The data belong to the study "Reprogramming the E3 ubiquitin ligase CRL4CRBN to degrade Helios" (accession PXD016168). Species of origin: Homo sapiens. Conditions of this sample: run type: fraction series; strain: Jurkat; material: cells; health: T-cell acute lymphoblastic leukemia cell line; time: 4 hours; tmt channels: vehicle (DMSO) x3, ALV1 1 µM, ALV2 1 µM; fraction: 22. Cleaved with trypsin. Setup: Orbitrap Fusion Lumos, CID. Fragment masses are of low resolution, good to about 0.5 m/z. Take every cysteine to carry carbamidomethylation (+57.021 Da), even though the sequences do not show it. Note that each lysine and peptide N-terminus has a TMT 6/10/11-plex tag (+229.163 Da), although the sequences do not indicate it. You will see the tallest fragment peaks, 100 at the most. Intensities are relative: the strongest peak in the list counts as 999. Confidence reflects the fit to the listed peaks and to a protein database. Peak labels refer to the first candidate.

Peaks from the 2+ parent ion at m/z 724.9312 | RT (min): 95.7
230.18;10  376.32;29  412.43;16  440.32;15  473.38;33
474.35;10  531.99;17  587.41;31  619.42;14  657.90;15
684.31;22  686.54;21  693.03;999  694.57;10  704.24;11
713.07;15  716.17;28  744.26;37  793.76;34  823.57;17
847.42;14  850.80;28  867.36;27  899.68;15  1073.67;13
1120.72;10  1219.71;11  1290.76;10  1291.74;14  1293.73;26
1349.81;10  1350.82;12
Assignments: 587.41 is b(3)-NH3 | 376.32 is y(1) | 716.17 is precursor-H2O^2 | 619.42 is y(3) | 1073.67 is b(7)
Best match: VQM[+15.9949]LLNEK
Confidence: moderate
Measured neutral mass: 1447.848 Da